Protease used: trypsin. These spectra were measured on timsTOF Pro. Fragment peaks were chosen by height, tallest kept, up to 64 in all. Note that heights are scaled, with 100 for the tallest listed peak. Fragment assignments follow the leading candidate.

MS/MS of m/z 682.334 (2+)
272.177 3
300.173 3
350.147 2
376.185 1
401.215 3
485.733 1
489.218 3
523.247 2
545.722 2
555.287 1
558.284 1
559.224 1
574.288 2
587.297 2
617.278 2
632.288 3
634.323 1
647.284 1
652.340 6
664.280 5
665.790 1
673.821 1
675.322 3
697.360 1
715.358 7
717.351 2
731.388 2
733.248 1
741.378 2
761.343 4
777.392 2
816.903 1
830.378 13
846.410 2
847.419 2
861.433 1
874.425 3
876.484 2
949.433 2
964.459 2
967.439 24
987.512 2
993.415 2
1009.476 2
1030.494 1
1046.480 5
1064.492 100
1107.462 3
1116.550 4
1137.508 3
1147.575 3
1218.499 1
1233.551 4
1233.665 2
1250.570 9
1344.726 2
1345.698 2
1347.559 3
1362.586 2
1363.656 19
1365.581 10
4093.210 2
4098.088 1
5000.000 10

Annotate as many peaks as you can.
1064.49  y8
967.44  y7
1363.66  prec
830.38  y6
1250.57  y9
715.36  y5
1046.48  y8-H2O
664.28  int(PHDQW)
761.34  int(PHDQWP)
1233.55  y9-NH3
300.17  b2
401.22  y3
272.18  a2
949.43  y7-H2O
350.15  int(PHD)
587.30  y4
617.28  y9-NH3^2+
673.82  prec-NH3^2+

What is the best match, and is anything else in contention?
LWPHDQWPER
Conf.: 99%